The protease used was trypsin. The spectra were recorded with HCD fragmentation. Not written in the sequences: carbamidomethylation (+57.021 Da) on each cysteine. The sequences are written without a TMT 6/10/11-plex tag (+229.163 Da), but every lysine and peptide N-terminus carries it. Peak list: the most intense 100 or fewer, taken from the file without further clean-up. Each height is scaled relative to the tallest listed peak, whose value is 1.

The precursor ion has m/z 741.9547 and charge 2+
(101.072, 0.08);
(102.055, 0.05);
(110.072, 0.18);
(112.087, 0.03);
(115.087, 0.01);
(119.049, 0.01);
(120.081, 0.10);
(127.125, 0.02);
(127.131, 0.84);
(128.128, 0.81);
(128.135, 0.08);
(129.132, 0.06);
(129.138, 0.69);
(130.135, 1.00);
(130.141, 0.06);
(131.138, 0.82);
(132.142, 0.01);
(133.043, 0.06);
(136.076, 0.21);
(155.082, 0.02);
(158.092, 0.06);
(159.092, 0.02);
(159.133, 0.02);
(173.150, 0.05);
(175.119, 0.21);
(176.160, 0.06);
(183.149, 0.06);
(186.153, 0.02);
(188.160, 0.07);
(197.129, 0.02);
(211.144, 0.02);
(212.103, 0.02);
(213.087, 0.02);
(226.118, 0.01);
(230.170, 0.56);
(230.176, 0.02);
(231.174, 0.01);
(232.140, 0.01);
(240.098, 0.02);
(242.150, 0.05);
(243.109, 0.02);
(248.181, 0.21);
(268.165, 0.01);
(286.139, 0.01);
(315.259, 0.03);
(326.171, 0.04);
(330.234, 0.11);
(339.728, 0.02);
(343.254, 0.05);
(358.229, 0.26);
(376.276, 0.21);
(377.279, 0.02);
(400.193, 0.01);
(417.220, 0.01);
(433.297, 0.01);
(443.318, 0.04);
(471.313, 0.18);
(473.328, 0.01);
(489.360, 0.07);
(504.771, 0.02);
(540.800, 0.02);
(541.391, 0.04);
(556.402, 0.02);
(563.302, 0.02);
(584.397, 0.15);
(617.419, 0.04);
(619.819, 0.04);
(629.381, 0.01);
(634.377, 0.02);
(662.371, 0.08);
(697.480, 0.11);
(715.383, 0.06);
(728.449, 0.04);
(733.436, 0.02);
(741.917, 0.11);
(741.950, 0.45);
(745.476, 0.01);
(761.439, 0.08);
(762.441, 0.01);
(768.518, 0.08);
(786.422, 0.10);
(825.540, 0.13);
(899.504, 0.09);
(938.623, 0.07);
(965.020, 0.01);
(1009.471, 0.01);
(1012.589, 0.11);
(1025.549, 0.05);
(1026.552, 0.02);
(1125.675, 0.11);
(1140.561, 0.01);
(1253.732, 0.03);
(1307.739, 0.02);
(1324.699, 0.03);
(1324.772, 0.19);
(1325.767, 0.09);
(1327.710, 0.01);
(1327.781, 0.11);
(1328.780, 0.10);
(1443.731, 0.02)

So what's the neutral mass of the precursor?
(m/z − 1.00728) × 2 = 1481.895 Da.

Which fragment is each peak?
y1 +R at 175.119 | y6 at 786.422 | y7 +L at 899.504 | y8 +L at 1012.589 | y9 +L at 1125.675 | b1 +Q at 358.229 | b2 +L at 471.313 | b3 +L at 584.397 | b4 +L at 697.480 | b5 +Q at 825.540 | b6 +L at 938.623 | y1-NH3 at 158.092 | a1 at 330.234 | a2 at 443.318 | a3 at 556.402 | p-NH3 2+ at 733.436 | p 2+ at 741.950 | imm Q at 101.072 | imm R-NH3 at 112.087 | intact tag at 230.170 | tag reporter at 127.125 | tag reporter at 127.131 | tag reporter at 128.128 | tag reporter at 128.135 | tag reporter at 129.132 | tag reporter at 129.138 | tag reporter at 130.135 | tag reporter at 130.141 | tag reporter at 131.138 | tag reporter isotope at 132.142 | intact tag isotope at 231.174

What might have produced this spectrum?
1. QLLLQLNQQR, 0.90
2. QLLLQLQNQR, 0.10
These differ by one swap of neighbours.